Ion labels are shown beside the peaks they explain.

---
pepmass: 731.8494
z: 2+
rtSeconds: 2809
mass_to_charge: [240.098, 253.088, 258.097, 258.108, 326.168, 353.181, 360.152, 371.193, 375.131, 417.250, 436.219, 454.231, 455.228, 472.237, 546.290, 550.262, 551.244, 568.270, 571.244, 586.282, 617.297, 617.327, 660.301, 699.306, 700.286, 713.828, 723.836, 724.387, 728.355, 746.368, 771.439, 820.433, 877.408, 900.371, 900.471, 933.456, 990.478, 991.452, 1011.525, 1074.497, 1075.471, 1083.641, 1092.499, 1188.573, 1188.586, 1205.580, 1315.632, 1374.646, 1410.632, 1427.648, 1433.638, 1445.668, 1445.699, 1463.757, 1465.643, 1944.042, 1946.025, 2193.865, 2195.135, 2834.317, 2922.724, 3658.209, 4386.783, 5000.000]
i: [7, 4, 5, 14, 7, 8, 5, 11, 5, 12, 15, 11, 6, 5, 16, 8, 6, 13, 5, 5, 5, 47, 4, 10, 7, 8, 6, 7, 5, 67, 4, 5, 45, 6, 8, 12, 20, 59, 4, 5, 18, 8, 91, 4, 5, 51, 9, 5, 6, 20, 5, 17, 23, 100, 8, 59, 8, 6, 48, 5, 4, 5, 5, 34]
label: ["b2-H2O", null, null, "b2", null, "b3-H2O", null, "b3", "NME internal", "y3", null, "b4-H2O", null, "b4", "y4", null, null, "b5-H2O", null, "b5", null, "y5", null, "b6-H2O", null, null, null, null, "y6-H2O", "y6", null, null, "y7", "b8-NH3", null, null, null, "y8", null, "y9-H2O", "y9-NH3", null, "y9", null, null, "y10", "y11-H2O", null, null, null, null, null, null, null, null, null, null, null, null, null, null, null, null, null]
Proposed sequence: EQITNMEAELER
Conf.: confident
Theoretical neutral mass: 1461.6770 Da; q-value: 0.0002; Neutral mass: 1461.684 Da

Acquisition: The sample derives from Adineta vaga. Conditions of this sample: material: whole animal soluble protein extract. Cleaved with trypsin. The instrument was timsTOF Pro.